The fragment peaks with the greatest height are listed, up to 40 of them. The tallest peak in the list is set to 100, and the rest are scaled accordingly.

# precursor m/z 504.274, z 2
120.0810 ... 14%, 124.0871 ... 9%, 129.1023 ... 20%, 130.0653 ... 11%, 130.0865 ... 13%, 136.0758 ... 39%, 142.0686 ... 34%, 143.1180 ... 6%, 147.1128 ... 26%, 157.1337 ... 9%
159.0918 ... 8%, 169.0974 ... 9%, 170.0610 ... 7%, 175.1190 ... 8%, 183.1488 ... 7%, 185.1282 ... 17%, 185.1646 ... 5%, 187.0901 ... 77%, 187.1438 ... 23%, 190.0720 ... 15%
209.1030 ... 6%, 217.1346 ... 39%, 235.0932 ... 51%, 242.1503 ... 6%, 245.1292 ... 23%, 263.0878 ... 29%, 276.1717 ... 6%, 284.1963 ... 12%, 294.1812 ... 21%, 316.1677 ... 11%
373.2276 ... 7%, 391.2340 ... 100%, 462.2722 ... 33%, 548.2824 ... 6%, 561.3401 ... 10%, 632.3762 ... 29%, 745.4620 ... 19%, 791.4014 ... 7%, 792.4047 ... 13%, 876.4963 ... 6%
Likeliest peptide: MMIAVAPFK
Chance of being right: 99%
Close rivals: none in contention
Mods: none
Monoisotopic mass: 1006.5344 Da
Explained intensity: 64%
Bond coverage: 8 of 8
Protein match: Glutathione S-transferase A4 (Gsta4, P24472)
Protein positions: 104-112
Neutral mass: 1006.533 Da
Cleavage: one end was not made by the enzyme
Order not fixed by the main ion series: none
What each peak is:
m/z 120.0810: Imm-F
m/z 129.1023: y1-H2O
m/z 130.0865: y1-NH3
m/z 147.1128: y1
m/z 157.1337: int IA-CO
m/z 169.0974: int AP
m/z 185.1282: int IA
m/z 217.1346: int PF-CO
m/z 235.0932: a2
m/z 242.1503: int AVA
m/z 245.1292: int PF
m/z 263.0878: b2
m/z 276.1717: y2-H2O
m/z 284.1963: int IAV
m/z 294.1812: y2
m/z 316.1677: int MIA
m/z 391.2340: y3
m/z 462.2722: y4
m/z 561.3401: y5
m/z 632.3762: y6
m/z 745.4620: y7
m/z 876.4963: y8

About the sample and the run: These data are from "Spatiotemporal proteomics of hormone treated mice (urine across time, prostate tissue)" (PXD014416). The biological source of the sample is Mus musculus. Conditions of this sample: material: prostate; treatment: untreated; time: 8 weeks. The peptides result from digestion with trypsin. Instrument used: Q Exactive. Fragmentation used: HCD.